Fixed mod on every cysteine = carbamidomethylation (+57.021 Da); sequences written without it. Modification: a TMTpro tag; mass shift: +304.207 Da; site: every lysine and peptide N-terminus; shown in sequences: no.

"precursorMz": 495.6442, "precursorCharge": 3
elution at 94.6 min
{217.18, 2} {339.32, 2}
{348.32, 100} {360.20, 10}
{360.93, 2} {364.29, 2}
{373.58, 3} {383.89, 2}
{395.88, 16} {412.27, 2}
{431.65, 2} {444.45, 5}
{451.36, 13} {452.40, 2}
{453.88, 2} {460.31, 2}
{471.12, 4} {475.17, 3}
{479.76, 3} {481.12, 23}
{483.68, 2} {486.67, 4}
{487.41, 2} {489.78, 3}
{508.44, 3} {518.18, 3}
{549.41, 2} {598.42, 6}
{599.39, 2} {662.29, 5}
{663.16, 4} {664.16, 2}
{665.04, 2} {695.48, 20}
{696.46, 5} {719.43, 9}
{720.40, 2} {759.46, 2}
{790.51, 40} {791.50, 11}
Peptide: MIIGAPFK
Confidence: firm, 99%
Calculated mass: 1483.9082 Da | Matched intensity: 75% | Bond coverage: 6 of 7 | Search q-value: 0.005 | Precursor neutral mass: 1483.911 Da | Specificity: one end was not made by the enzyme | Stretches of unproven order: M1-I2
Peaks accounted for: y3(2+) at 348.32, b4(2+) at 360.20, b5(2+) at 395.88, y5(2+) at 412.27, b6(2+) at 444.45, y1 at 451.36, y1 M+1 at 452.40, b2 at 549.41, y2 at 598.42, y2 M+1 at 599.39, y3 at 695.48, y3 M+1 at 696.46, b4 at 719.43, b4 M+1 at 720.40, b5 at 790.51, b5 M+1 at 791.50

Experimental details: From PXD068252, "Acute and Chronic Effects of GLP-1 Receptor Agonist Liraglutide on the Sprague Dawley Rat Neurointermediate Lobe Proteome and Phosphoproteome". The sample under study is from Rattus norvegicus. Experimental condition: material: neurointermediate lobe of pituitary; strain: Sprague Dawley; fraction: 10. The protein sample was treated with trypsin for digestion. Spectra from Orbitrap Fusion Lumos, fragmentation method CID. Fragments were measured at unit resolution, so match them within 0.5 m/z.